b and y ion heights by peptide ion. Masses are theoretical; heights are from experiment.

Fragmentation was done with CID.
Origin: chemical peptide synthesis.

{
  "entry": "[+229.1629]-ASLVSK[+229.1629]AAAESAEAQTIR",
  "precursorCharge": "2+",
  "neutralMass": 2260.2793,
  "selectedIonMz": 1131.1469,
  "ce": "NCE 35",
  "peakList": [[388.239,18,"b2"],[389.251,7,"y3"],[501.323,32,"b3"],[502.754,5,"y9++"],[517.309,9,"y4"],[573.791,3,"y11++"],[588.346,77,"y5"],[600.392,31,"b4"],[629.400,3,"b9++"],[687.424,14,"b5"],[693.922,4,"b10++"],[717.389,12,"y6"],[737.438,7,"b11++"],[772.956,5,"b12++"],[787.939,7,"y13++"],[788.426,30,"y7"],[831.455,24,"y14++"],[837.477,18,"b13++"],[872.996,35,"b14++"],[875.458,100,"y8"],[880.989,14,"y15++"],[937.025,43,"b15++"],[981.047,54,"y17++"],[987.549,28,"b16++"],[1004.501,38,"y9"],[1044.091,19,"b17++"],[1044.682,84,"b6"],[1075.538,81,"y10"],[1115.719,68,"b7"],[1146.575,55,"y11"],[1186.756,46,"b8"],[1217.612,76,"y12"],[1257.793,35,"b9"],[1386.836,85,"b10"],[1473.868,26,"b11"],[1544.905,24,"b12"],[1574.870,31,"y13"],[1661.902,70,"y14"],[1673.947,86,"b13"],[1744.984,20,"b14"],[1760.970,26,"y15"],[1873.043,14,"b15"],[1874.054,14,"y16"],[1961.086,19,"y17"],[1974.091,9,"b16"]]
}

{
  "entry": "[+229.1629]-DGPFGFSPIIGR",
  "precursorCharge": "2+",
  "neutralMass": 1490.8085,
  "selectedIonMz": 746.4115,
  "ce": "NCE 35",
  "peakList": [[232.140,1,"y2"],[345.224,44,"y3"],[402.219,8,"b2"],[499.271,2,"b3"],[555.361,12,"y5"],[642.393,12,"y6"],[646.340,14,"b4"],[703.361,14,"b5"],[789.462,7,"y7"],[846.483,18,"y8"],[850.430,17,"b6"],[937.462,27,"b7"],[993.552,4,"y9"],[1090.604,19,"y10"],[1147.626,100,"y11"],[1260.683,8,"b10"],[1317.704,8,"b11"]]
}

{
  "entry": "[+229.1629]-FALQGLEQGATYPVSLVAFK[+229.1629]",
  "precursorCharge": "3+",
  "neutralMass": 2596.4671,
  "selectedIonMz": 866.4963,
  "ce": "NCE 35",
  "peakList": [[376.276,43,"y1"],[377.239,10,"b1"],[447.287,2,"y6++"],[448.276,2,"b2"],[496.821,7,"y7++"],[523.344,100,"y2"],[545.347,19,"y8++"],[561.360,4,"b3"],[594.381,71,"y3"],[626.879,13,"y9++"],[677.403,5,"y10++"],[689.418,7,"b4"],[693.450,44,"y4"],[712.921,3,"y11++"],[741.432,3,"y12++"],[746.440,99,"b5"],[805.461,5,"y13++"],[806.534,15,"y5"],[859.524,4,"b6"],[893.566,13,"y6"],[926.525,3,"y15++"],[955.035,2,"y16++"],[988.567,11,"b7"],[992.634,4,"y7"],[1019.065,2,"y17++"],[1075.607,2,"y18++"],[1089.687,87,"y8"],[1111.125,3,"y19++"],[1116.625,5,"b8"],[1173.646,3,"b9"],[1244.684,13,"b10"],[1252.750,10,"y9"],[1345.731,10,"b11"],[1353.798,5,"y10"],[1508.795,44,"b12"],[1704.916,2,"b14"]]
}

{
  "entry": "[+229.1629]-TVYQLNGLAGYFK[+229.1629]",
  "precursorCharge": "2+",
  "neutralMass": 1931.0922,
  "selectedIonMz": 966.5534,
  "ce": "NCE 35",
  "peakList": [[331.218,22,"b1"],[376.276,41,"y1"],[430.286,42,"b2"],[464.279,1,"y6++"],[492.789,2,"y7++"],[523.344,51,"y2"],[549.811,2,"y8++"],[593.350,44,"b3"],[606.353,1,"y9++"],[670.382,1,"y10++"],[686.407,21,"y3"],[721.408,95,"b4"],[743.429,100,"y4"],[751.914,2,"y11++"],[801.448,4,"y12++"],[814.466,96,"y5"],[834.492,63,"b5"],[927.550,23,"y6"],[948.535,89,"b6"],[984.572,58,"y7"],[1005.557,34,"b7"],[1098.615,92,"y8"],[1118.641,70,"b8"],[1189.678,64,"b9"],[1211.699,66,"y9"],[1246.699,22,"b10"],[1339.757,34,"y10"],[1409.763,28,"b11"],[1502.820,59,"y11"],[1556.831,30,"b12"],[1601.889,21,"y12"]]
}